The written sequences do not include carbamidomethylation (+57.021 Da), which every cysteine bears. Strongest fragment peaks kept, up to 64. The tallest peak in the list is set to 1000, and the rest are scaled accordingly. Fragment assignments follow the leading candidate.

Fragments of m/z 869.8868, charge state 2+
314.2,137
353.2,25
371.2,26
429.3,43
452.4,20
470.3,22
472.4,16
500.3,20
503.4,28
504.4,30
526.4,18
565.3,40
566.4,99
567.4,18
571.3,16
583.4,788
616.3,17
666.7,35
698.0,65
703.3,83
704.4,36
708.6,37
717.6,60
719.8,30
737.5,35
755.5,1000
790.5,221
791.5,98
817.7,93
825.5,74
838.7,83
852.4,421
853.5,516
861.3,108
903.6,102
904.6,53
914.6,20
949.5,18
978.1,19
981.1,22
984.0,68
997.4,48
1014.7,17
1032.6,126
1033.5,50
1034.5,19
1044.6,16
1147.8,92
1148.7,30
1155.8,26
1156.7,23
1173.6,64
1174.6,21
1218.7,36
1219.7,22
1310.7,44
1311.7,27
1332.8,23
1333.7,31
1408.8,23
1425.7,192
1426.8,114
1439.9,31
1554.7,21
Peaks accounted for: y2 +ER(+10) = 314.2 | y3 +D = 429.3 | y4 +H = 566.4 | y5 +H = 703.3 | y6 +S = 790.5 | y7 +L = 903.6 | y8 +E = 1032.6 | y9 +D = 1147.8 | y10 +A = 1218.7 | y11 +N = 1332.8 | y12^2 +T = 717.6 | b9 = 949.5 | b11 +SH = 1173.6 | b12 +H = 1310.7 | b13 +D = 1425.7 | b14 +E = 1554.7 | y9-H2O^2 = 565.3 | y12-H2O^2 = 708.6 | b5-H2O = 503.4 | b5-NH3 = 504.4 | b11-H2O = 1155.8 | b13-NH3 = 1408.8 | precursor-H2O^2 = 861.3 | y4 isotope = 567.4 | y5 isotope = 704.4 | y6 isotope = 791.5 | y7 isotope = 904.6 | y8 isotope = 1033.5 | y9 isotope = 1148.7 | b11 isotope = 1174.6 | y10 isotope = 1219.7 | b12 isotope = 1311.7 | b13 isotope = 1426.8
What it could be: {"TGFTNADELSHHDER(+10)": "very strong, 99%"}
Theoretical neutral mass: 1737.7582 Da; Share of listed intensity explained: 37%; Cleavages seen: 12 of 14; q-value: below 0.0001; From protein: Amidohydrolase family protein (NWMN_2479, A0A0H3KJ04); Species: Staphylococcus aureus; Stretches of unproven order: T1-F3

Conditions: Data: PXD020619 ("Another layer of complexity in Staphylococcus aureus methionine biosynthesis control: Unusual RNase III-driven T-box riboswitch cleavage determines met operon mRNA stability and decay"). The sample material stems from Staphylococcus aureus subsp. aureus str. Newman. Recorded for this sample: strain: Newman; material: cells; medium: chemically defined medium without methionine; treatment: methionine addition after methionine deprivation; dose: 10 mM methionine. Peptides were generated by digestion with trypsin. Fragment masses are of low resolution, good to about 0.5 m/z.